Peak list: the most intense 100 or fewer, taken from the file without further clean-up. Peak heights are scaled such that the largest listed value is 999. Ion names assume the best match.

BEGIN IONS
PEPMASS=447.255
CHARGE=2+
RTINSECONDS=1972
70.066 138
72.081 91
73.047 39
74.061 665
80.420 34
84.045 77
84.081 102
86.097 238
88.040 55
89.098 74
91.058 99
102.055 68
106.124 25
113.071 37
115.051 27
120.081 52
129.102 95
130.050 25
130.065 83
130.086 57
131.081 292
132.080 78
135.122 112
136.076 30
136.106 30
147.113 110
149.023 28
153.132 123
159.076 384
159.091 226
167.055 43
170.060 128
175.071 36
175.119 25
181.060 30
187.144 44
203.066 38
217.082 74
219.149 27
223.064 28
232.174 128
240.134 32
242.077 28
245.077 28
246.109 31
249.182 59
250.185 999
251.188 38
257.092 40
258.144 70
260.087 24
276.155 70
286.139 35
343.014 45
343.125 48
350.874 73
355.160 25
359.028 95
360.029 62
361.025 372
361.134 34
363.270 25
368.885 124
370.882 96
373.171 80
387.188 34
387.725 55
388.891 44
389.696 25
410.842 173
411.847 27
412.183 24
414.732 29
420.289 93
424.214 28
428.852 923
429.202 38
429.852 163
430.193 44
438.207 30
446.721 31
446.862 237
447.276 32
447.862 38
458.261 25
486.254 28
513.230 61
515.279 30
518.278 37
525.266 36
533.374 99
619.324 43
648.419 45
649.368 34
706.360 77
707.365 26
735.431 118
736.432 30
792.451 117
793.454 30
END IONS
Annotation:
153.13	y1+
250.19	y2+
363.27	y3+
420.29	y4+
533.37	y5+
735.43	y7+
792.45	y8+
159.08	b2+
246.11	b3+
361.13	b4+
135.12	y1-H2O+
136.11	y1-NH3+
232.17	y2-H2O+
387.73	y8-H2O++
343.13	b4-H2O+
513.23	b6-H2O+
74.06	a1+
131.08	a2+
242.08	internal-GSD-H2O
260.09	internal-GSD
286.14	internal-DLG
373.17	internal-GSDL
70.07	imm P
86.10	imm L/I
88.04	imm D
251.19	y2+ M+1
736.43	y7+ M+1
793.45	y8+ M+1
Peptide call: TGSDLGIPK(+6)
Certainty: near certain
Theoretical neutral mass: 892.4961 Da; Explained intensity: 43%; Bond coverage: 8 of 8; Taxon: Mus musculus; Neutral mass: 892.495 Da

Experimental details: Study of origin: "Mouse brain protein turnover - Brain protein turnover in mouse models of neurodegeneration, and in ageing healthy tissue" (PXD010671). Taxon: Mus musculus. Recorded for this sample: medium: heavy lysine (13C6-lysine) diet. The peptides result from digestion with trypsin. Measured on Q Exactive (HCD).